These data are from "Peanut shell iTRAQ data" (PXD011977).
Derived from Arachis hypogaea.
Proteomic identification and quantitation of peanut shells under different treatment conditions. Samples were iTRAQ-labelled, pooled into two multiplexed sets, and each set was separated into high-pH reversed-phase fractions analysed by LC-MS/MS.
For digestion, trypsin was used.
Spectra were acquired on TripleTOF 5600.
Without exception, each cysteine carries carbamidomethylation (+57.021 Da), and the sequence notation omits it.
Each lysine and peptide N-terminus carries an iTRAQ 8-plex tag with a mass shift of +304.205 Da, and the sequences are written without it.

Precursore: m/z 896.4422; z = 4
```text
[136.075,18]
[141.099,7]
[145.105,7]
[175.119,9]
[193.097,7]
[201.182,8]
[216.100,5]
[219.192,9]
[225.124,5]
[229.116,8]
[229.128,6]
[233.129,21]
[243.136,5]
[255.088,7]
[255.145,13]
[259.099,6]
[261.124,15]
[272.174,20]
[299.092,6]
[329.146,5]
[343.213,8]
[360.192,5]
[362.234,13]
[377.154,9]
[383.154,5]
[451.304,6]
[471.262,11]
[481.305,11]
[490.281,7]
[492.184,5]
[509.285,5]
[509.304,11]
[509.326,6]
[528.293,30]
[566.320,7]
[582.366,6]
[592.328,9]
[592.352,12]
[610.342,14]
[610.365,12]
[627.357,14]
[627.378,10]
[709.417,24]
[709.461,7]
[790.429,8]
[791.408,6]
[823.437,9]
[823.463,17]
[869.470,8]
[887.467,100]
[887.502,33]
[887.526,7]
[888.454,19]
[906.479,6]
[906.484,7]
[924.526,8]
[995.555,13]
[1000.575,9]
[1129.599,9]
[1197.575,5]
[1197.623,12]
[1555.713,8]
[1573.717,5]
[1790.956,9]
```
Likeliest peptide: GFTVNTASDFNDVVEAFGYDELPYVGGAAPR
Confidence: 99%
Could also be: nothing close
Monoisotopic mass: 3581.7257 Da | Precursor mass error: +3.9 ppm | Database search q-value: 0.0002 | Precursor neutral mass: 3581.740 Da | Residues the ladder does not order: S8-D9, F10-D12, V13-D20, G27-A28
Annotation: [(887.47, "y9"), (528.29, "y6"), (709.42, "b4"), (233.13, "PY-CO internal"), (272.17, "y2"), (136.08, "Imm-Y"), (823.46, "b5"), (261.12, "PY internal"), (610.34, "b3"), (627.36, "y7"), (995.56, "b7"), (255.15, "y2-NH3"), (362.23, "b1"), (1197.62, "b9"), (481.31, "a2"), (509.30, "b2"), (471.26, "y5"), (592.33, "b3-H2O"), (1000.58, "y10"), (175.12, "y1"), (1129.60, "y11"), (1555.71, "b12-H2O"), (790.43, "y8"), (343.21, "y3"), (924.53, "b6"), (906.48, "b6-H2O"), (582.37, "a3"), (1573.72, "b12"), (216.10, "NT internal"), (329.15, "NDV internal"), (360.19, "PYV internal"), (225.12, "EL-H2O internal"), (243.14, "EL internal")]